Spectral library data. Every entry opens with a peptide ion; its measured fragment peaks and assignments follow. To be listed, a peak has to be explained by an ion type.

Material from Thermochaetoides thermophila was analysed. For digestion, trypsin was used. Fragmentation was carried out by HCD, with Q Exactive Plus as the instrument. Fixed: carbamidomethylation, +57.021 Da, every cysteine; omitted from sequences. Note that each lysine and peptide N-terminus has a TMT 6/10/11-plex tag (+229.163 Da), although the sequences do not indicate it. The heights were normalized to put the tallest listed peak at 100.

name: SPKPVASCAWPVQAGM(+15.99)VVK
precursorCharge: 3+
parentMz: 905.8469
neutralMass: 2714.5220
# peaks
159.091(11) [immonium W]
169.133(7) [internal PV-CO]
197.127(4) [internal PV]
200.102(2) [internal QA]
230.169(19) [whole tag]
317.201(8) [b1]
325.186(13) [internal PVQ]
376.274(28) [y1]
386.258(5) [b3(2+)]
396.223(4) [internal PVQA]
453.243(2) [internal PVQAG]
475.343(19) [y2]
484.320(7) [b5(2+)]
489.284(3) [y7(2+)]
519.838(6) [b6(2+)]
555.346(4) [y9-CH4SO(2+)]
563.353(3) [b7(2+)]
574.411(10) [y3]
587.344(10) [y9(2+)]
634.368(3) [b8-H2O(2+)]
643.369(35) [b8(2+)]
657.449(6) [y4-CH4SO]
678.888(100) [b9(2+)]
707.394(5) [y11-NH3(2+)]
707.899(5) [y11-NH3(2+) M+1]
714.469(25) [y5-CH4SO]
721.445(4) [y4]
771.511(9) [b3]
771.927(66) [b10(2+)]
778.468(15) [y5]
785.507(26) [y6-CH4SO]
820.453(6) [b11(2+)]
849.504(17) [y6]
869.989(13) [b12(2+)]
884.511(8) [parent-CH4SO(3+)]
913.564(16) [y7-CH4SO]
934.018(9) [b13(2+)]
960.535(4) [y7-NH3]
967.633(5) [b5]
969.537(9) [b14(2+)]
977.564(8) [y7]
998.047(3) [b15(2+)]
1012.637(8) [y8-CH4SO]
1038.669(3) [b6]
1039.675(3) [b6 M+1]
1076.629(6) [y8]
1109.684(43) [y9-CH4SO]
1125.702(2) [b7]
1173.683(25) [y9]
1285.734(5) [b8]
1295.761(4) [y10-CH4SO]
1328.773(4) [a9]
1356.773(17) [b9]
1359.750(3) [y10]
1514.848(7) [a10]
1542.847(18) [b10]
$$$$
Conf.: almost certain